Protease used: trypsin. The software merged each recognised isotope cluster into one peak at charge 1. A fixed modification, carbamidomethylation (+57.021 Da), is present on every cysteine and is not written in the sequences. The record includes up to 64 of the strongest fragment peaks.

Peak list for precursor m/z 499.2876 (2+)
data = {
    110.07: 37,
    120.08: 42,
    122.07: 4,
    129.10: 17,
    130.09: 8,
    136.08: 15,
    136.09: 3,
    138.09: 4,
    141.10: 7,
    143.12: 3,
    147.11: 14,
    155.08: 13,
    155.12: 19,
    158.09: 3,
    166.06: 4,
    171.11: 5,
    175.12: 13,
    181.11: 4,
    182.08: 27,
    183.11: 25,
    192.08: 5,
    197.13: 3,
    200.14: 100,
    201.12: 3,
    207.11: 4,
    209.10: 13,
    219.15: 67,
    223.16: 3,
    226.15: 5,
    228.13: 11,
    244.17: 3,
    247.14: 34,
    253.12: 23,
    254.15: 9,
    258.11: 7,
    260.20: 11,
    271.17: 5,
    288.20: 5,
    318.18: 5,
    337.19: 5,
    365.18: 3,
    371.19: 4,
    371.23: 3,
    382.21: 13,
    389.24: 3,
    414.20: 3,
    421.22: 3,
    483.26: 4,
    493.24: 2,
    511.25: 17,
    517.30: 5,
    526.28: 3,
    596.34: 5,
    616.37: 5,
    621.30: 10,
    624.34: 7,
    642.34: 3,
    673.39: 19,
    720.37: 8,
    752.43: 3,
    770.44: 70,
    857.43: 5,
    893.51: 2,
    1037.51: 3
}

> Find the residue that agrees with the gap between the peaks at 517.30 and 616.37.
Peak-to-peak difference 99.07; matches valine (V), residue mass 99.07.

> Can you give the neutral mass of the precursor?
From (m/z − 1.00728) × 2 we get 996.561 Da.

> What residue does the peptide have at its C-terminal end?
It is lysine (K).

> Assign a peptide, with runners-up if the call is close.
  NLPGVQELK (0.99)

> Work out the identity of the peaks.
147.11 -> y1; 260.20 -> y2; 389.24 -> y3; 517.30 -> y4; 616.37 -> y5; 673.39 -> y6; 770.44 -> y7; 228.13 -> b2; 382.21 -> b4; 129.10 -> y1-H2O; 130.09 -> y1-NH3; 371.23 -> y3-H2O; 752.43 -> y7-H2O; 365.18 -> b4-NH3; 720.37 -> b7-H2O; 200.14 -> a2; 254.15 -> int PGV; 371.19 -> int QEL; 414.20 -> int GVQE; 511.25 -> int PGVQE; 624.34 -> int PGVQEL

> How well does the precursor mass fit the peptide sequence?
Taking 499.2875 as the calculated m/z, the error equals +0.3 ppm.

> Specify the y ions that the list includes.
y1, y2, y3, y4, y5, y6 and y7.

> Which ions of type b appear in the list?
b2 and b4.

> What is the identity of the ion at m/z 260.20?
The ion y2 accounts for m/z 260.20: the last 2 residues (LK), charge 1+.